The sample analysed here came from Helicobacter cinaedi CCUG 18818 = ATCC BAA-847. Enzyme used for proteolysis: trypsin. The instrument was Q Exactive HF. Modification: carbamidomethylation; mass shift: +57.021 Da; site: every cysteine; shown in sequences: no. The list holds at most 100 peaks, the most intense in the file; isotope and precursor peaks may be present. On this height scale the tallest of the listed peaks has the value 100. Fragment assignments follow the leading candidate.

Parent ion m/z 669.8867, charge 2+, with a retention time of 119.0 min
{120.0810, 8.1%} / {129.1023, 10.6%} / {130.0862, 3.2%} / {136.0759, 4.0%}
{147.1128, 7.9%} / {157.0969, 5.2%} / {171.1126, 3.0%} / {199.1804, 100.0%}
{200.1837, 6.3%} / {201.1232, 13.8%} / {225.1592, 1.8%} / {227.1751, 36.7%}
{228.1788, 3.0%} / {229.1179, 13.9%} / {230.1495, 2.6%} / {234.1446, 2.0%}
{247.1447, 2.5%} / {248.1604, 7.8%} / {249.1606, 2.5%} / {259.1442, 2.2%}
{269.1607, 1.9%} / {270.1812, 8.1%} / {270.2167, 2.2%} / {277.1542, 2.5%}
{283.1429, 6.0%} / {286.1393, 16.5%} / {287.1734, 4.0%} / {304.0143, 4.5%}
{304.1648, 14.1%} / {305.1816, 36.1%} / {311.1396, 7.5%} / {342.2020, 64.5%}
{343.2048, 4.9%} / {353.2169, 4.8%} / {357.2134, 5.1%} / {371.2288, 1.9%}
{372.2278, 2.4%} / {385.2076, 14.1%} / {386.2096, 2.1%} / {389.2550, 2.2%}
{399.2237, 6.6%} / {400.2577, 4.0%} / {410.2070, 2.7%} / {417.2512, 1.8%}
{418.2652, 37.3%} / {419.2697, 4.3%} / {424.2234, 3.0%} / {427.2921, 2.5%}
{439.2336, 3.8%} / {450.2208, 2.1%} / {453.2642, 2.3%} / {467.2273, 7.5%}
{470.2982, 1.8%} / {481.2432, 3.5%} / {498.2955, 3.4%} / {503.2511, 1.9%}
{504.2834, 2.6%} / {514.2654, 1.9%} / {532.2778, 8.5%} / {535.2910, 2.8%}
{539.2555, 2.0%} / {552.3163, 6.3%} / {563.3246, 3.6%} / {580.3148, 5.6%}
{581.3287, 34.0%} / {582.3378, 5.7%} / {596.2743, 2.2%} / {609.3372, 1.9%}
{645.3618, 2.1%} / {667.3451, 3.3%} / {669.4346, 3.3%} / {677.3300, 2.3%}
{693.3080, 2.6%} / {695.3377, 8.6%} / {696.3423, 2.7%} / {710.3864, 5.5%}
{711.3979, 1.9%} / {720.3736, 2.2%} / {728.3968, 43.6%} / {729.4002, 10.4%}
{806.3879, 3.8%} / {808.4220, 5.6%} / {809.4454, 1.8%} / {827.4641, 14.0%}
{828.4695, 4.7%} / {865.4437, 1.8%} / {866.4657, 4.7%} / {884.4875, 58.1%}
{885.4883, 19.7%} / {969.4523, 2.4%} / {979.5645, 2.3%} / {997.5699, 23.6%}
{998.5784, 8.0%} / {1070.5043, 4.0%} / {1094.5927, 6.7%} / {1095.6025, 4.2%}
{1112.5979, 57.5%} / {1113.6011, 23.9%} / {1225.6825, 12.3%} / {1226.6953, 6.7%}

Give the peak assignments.
y1 = 147.1128, y2 = 248.1604, y3 = 305.1816, y4 = 418.2652, y5 = 581.3287, y6 = 728.3968, y7 = 827.4641, y8 = 884.4875, y9 = 997.5699, y10 = 1112.5979, y11 = 1225.6825, b2 = 227.1751, b3 = 342.2020, y1-H2O = 129.1023, y1-NH3 = 130.0862, y2-H2O = 230.1495, y3-H2O = 287.1734, y4-H2O = 400.2577, y6-H2O = 710.3864, y9-H2O = 979.5645, y10-H2O = 1094.5927, a2 = 199.1804, GV internal = 157.0969, LG internal = 171.1126, LD-CO internal = 201.1232, LD internal = 229.1179, VF internal = 247.1447, YL-CO internal = 249.1606, LGV internal = 270.1812, YL internal = 277.1542, FY-CO internal = 283.1429, DLG internal = 286.1393, GVF internal = 304.1648, FY internal = 311.1396, DLGV internal = 385.2076, LDLG internal = 399.2237, VFY internal = 410.2070, LGVF internal = 417.2512, FYL internal = 424.2234, GVFY internal = 467.2273, FYLG internal = 481.2432, imm F = 120.0810, imm Y = 136.0759, a2+i = 200.1837, b2+i = 228.1788, b3+i = 343.2048, DLGV internal+i = 386.2096, y4+i = 419.2697, y6+i = 729.4002, y7+i = 828.4695, y8+i = 885.4883, y9+i = 998.5784, y10-H2O+i = 1095.6025, y10+i = 1113.6011, y11+i = 1226.6953

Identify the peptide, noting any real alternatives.
ILDLGVFYLGTK (99%)

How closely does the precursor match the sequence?
Compared with the calculated m/z (669.8870), the error amounts to -0.5 ppm.

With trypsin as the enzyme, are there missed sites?
Count: 0.

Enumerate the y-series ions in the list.
y1, y2, y3, y4, y5, y6, y7, y8, y9, y10 and y11.

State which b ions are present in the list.
b2 and b3.